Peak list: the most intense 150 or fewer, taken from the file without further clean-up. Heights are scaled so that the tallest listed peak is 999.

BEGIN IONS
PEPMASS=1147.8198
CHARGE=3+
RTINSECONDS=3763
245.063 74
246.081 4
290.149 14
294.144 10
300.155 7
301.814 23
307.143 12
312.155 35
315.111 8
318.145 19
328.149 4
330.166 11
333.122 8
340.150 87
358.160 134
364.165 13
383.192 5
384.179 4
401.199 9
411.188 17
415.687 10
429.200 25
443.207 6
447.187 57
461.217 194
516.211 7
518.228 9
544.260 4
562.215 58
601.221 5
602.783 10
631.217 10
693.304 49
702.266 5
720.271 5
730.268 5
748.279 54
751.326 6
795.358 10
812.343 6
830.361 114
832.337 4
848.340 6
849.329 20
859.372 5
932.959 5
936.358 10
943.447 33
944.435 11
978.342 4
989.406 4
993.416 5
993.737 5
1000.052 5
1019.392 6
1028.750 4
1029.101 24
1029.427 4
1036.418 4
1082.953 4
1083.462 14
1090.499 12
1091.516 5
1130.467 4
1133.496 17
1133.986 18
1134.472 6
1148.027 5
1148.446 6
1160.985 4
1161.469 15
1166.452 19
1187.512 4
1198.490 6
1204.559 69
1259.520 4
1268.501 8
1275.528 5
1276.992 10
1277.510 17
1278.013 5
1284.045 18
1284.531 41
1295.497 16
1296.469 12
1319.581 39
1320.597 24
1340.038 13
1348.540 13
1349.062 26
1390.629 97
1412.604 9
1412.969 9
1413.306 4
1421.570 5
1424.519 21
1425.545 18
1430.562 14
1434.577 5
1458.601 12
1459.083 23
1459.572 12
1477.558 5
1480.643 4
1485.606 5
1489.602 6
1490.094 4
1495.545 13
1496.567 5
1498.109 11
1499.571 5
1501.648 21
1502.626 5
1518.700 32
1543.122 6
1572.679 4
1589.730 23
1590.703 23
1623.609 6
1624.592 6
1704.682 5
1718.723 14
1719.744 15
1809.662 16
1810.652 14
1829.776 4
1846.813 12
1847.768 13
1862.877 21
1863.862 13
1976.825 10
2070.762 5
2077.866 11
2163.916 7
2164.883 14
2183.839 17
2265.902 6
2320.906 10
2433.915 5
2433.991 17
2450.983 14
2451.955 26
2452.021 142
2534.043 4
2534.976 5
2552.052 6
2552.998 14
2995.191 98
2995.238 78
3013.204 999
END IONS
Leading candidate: EDLAPGYEDGETSTEEEAQADNFIHMTPGC(cam)K
Confidence in the match: 99%
Next best: nothing close
Chemical formula: C143H213N37O58S2
Precursor mass error: +2.3 ppm
Intensity explained: 69%
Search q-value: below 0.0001
From protein: Orotidine 5'-phosphate decarboxylase (SMACR_07225, A0A8S8ZL45)
Taxon: Sordaria macrospora
Order taken from the database: E1-L3, G6-Y7, G10-E11, M26-T27, C30-K31
Ions assigned:
| m/z | ion |
|---|---|
| 300.16 | DLA internal |
| 307.14 | y2 |
| 315.11 | PGC(cam) internal |
| 318.15 | PGY internal |
| 330.17 | a3 |
| 340.15 | b3-H2O |
| 358.16 | b3 |
| 364.17 | y3 |
| 411.19 | b4-H2O |
| 415.69 | y7(2+) |
| 429.20 | b4 |
| 443.21 | y4-H2O |
| 447.19 | PGYE internal |
| 461.22 | y4 |
| 544.26 | y5-H2O |
| 562.22 | PGYED internal |
| 602.78 | y10(2+) |
| 693.30 | y6 |
| 751.33 | y13-NH3(2+) |
| 795.36 | y14(2+) |
| 812.34 | y7-H2O |
| 830.36 | y7 |
| 943.45 | y8 |
| 1082.95 | y19(2+) |
| 1090.50 | y9 |
| 1133.50 | y20(2+) |
| 1187.51 | y10-NH3 |
| 1204.56 | y10 |
| 1259.52 | b12-H2O |
| 1275.53 | y23-NH3(2+) |
| 1277.51 | b12 |
| 1284.05 | y23(2+) |
| 1319.58 | y11 |
| 1340.04 | y24-NH3(2+) |
| 1348.54 | y24(2+) |
| 1390.63 | y12 |
| 1421.57 | y25-NH3(2+) |
| 1458.60 | y26(2+) |
| 1498.11 | y27-H2O(2+) |
| 1501.65 | y13-NH3 |
| 1518.70 | y13 |
| 1572.68 | y14-NH3 |
| 1589.73 | y14 |
| 1590.70 | y29-NH3(2+) |
| 1829.78 | y16-H2O |
| 1847.77 | y16 |
| 1976.83 | y17 |
| 2077.87 | y18 |
| 2164.88 | y19 |
| 2433.99 | y22-H2O |
| 2452.02 | y22 |
| 2995.24 | y27-H2O |
| 3013.20 | y27 |

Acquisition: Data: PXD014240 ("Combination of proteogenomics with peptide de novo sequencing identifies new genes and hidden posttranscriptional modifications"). The sample under study is from Sordaria macrospora. Sample details: strain: R19027 (wild type); genotype: wild type; genome: PRJNA391581; material: mycelium; time: 7 days; medium: BMM liquid medium; method: trypsin digestion, pH 8. Protein cleavage by trypsin.